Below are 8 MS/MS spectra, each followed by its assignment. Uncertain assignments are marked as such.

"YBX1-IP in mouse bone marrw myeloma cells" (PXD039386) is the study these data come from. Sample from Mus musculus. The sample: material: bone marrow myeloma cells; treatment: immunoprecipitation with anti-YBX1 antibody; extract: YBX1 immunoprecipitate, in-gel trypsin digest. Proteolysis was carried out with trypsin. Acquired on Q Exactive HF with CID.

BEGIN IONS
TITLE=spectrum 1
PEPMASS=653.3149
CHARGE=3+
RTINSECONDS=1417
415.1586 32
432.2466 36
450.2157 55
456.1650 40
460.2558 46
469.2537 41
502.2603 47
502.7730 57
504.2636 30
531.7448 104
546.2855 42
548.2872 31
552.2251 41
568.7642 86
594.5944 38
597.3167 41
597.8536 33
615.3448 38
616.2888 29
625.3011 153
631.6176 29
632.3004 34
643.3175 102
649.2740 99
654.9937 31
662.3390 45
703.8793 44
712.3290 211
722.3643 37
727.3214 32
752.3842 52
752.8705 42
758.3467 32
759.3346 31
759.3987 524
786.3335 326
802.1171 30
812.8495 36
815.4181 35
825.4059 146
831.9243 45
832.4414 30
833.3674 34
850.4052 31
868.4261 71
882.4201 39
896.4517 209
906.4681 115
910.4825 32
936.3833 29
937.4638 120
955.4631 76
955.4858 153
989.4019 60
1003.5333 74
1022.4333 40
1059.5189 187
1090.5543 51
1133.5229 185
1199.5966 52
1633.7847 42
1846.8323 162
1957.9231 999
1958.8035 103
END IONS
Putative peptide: [+57.0215]-HEMPPHIYAISESAYR
Estimated confidence: tentative, 50%
Next best: H[+57.0215]EMPPHIYAISESAYR (doubtful, 30%)
These differ only in where the modification sits.
Source protein: Myosin-10 (Myh10, Q61879); Location: 148-163
Fragment matches for the first candidate:
  625.3011 y5
  712.3290 y6
  825.4059 y7
  896.4517 y8
  1059.5189 y9
  752.3842 y13^2
  882.4201 y15^2
  552.2251 b4
  649.2740 b5
  786.3335 b6
  450.2157 b7^2
  531.7448 b8^2
  1133.5229 b9
  758.3467 a6
  1957.9231 precursor

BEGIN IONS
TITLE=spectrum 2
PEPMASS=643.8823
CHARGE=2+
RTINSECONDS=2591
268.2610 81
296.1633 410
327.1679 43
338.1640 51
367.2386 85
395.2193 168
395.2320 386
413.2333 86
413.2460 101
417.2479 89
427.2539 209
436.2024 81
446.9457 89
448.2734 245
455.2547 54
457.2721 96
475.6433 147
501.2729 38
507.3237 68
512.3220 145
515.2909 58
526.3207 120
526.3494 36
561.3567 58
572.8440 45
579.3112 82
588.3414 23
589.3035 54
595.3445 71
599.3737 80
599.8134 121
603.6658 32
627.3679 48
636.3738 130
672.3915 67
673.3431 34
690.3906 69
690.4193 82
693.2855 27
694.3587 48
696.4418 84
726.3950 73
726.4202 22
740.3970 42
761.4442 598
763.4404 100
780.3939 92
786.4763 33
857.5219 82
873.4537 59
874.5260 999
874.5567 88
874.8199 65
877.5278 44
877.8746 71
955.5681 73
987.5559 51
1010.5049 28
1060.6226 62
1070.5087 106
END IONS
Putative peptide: [+27.9949]-VVSVIAELLSTK
Estimated confidence: fairly confident, 90%
Next best: none close
Elemental formula: C58H103N13O19; Explained intensity: 51%; Source protein: Unconventional myosin-Id (Myo1d, Q5SYD0); Location: 296-307
Fragment matches:
  448.2734 y4
  561.3567 y5
  690.3906 y6
  761.4442 y7
  874.5260 y8
  1060.6226 y10
  413.2333 b4
  526.3207 b5
  726.3950 b7
  672.3915 y6-18
  955.5681 y9-18
  296.1633 b3-18
  395.2320 b4-18
  427.2539 internal IAEL

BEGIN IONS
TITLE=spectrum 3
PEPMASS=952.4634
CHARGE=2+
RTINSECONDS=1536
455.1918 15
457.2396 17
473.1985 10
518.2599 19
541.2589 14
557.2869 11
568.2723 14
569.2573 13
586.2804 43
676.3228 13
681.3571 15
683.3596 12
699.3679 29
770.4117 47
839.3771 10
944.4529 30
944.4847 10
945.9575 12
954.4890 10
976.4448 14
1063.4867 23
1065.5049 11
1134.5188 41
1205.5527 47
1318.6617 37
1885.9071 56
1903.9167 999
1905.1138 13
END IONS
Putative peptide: ESGQALLAASHYASDEVR
Estimated confidence: confident, 99%
Next best: none close
Elemental formula: C80H126N24O30; Explained intensity: 88%; Source protein: Spectrin alpha chain, non-erythrocytic 1 (Sptan1, P16546); Location: 422-439
Fragment matches:
  518.2599 y4
  676.3228 y6
  839.3771 y7
  976.4448 y8
  1063.4867 y9
  1134.5188 y10
  1205.5527 y11
  1318.6617 y12
  473.1985 b5
  586.2804 b6
  699.3679 b7
  770.4117 b8
  455.1918 b5-18
  568.2723 b6-18
  569.2573 b6-17
  681.3571 b7-18
  1903.9167 precursor

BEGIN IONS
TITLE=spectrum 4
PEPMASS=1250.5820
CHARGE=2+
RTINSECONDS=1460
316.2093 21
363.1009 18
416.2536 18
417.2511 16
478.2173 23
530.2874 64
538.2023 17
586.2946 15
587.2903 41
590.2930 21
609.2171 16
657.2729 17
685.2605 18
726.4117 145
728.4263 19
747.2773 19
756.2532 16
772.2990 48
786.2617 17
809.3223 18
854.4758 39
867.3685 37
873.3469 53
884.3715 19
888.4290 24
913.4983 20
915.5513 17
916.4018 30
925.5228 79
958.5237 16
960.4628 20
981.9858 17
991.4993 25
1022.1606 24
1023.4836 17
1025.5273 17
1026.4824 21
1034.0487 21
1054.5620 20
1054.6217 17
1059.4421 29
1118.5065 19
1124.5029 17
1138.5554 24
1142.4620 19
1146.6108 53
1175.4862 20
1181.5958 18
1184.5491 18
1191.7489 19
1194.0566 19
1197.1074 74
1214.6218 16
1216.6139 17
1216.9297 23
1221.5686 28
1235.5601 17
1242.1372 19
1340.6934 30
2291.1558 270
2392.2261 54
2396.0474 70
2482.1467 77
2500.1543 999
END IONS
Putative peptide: VYC[+57.0215]DFSTGETC[+71.0371]IQAQPVNTPAK
Estimated confidence: tentative, 40%
Next best: none close
Fragment matches:
  416.2536 y4
  530.2874 y5
  726.4117 y7
  854.4758 y8
  925.5228 y9
  1340.6934 y12
  981.9858 y18^2
  538.2023 b4
  685.2605 b5
  772.2990 b6
  873.3469 b7
  1142.4620 b10-18
  657.2729 a5
  2500.1543 precursor

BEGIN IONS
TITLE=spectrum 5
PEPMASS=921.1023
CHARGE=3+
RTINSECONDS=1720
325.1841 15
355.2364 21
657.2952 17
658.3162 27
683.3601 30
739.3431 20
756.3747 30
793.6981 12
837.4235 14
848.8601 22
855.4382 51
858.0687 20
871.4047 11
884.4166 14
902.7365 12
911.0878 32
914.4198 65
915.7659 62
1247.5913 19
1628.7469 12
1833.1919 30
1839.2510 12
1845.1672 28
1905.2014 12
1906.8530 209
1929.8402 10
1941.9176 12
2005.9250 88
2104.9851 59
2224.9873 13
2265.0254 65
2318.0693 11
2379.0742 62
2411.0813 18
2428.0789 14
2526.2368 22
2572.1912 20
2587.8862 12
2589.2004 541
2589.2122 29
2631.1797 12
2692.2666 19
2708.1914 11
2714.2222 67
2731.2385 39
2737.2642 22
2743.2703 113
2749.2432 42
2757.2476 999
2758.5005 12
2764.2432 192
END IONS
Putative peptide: ATPLNC[+57.0215]VVPLGSPLNH[+57.0215]GC[+57.0215]GTM[+15.9949]YSSR
Estimated confidence: doubtful, 30%
Next best: none close
Fragment matches:
  848.8601 y15^2
  1906.8530 y17
  2005.9250 y18
  2104.9851 y19
  2265.0254 y20
  2379.0742 y21
  2589.2004 y23
  657.2952 b6
  756.3747 b7
  855.4382 b8
  1941.9176 y18-64
  2572.1912 y23-17
  739.3431 b7-17
  837.4235 b8-18
  325.1841 internal PLN

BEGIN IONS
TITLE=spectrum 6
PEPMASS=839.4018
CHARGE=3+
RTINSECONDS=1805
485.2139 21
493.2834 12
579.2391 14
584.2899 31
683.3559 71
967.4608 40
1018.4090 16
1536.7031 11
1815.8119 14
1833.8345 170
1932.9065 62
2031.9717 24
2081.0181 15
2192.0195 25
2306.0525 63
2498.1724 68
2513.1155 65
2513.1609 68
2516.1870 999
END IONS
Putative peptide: PLNC[+57.0215]VVPLGSPLNHGC[+57.0215]GTMYSSR
Estimated confidence: fairly confident, 90%
Next best: none close
Elemental formula: C106H170N32O33S3; Explained intensity: 84%; Source protein: Keratin-associated protein 7-1 (Krtap7-1, Q9D3I6); Location: 29-51
Fragment matches:
  1018.4090 y9
  1833.8345 y17
  1932.9065 y18
  2031.9717 y19
  2192.0195 y20
  2306.0525 y21
  485.2139 b4
  584.2899 b5
  683.3559 b6
  1815.8119 y17-18
  2516.1870 precursor

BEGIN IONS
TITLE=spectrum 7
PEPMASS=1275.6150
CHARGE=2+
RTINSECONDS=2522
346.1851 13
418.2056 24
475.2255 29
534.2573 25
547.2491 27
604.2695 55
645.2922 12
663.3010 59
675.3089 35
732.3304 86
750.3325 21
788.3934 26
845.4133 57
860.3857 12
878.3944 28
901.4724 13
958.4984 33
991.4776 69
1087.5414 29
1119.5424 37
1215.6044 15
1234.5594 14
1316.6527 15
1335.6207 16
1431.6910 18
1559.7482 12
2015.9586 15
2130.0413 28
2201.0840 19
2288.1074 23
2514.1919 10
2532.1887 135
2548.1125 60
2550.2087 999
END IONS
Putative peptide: DFSALESQLQDTQELLQE[+57.0215]ENR
Estimated confidence: doubtful, 30%
Next best: DFSALESQLQDTQELLQEE[+57.0215]NR (doubtful, 20%); DFSALESQLQDTQE[+57.0215]LLQEENR (doubtful, 5%)
These differ only in where the modification sits.
Fragment matches for the first candidate:
  418.2056 y3
  604.2695 y4
  732.3304 y5
  845.4133 y6
  958.4984 y7
  1087.5414 y8
  1215.6044 y9
  1316.6527 y10
  1431.6910 y11
  1559.7482 y12
  2130.0413 y17
  2201.0840 y18
  2288.1074 y19
  534.2573 b5
  663.3010 b6
  750.3325 b7
  878.3944 b8
  991.4776 b9
  1119.5424 b10
  1234.5594 b11
  1335.6207 b12
  645.2922 b6-18
  860.3857 b8-18
  2550.2087 precursor

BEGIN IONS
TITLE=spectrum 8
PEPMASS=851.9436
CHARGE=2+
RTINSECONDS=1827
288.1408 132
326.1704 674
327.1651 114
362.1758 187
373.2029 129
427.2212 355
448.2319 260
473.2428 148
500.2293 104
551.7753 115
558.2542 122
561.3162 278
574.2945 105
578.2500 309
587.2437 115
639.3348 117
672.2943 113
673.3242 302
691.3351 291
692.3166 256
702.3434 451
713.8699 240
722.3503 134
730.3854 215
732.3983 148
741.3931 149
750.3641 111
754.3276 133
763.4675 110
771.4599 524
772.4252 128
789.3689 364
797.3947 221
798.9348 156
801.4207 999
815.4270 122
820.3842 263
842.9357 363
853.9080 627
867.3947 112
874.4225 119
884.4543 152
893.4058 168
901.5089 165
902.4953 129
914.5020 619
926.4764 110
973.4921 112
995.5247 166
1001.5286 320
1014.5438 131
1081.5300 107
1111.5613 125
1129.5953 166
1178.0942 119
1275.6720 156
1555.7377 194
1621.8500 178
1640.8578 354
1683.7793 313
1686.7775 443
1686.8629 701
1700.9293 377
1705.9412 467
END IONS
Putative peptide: MTELVQSLADLNNVR
Estimated confidence: tentative, 40%
Next best: none close
Fragment matches:
  730.3854 y6
  801.4207 y7
  914.5020 y8
  1001.5286 y9
  1129.5953 y10
  574.2945 b5
  702.3434 b6
  789.3689 b7
  973.4921 b9
  884.4543 b8-18
  842.9357 precursor-18^2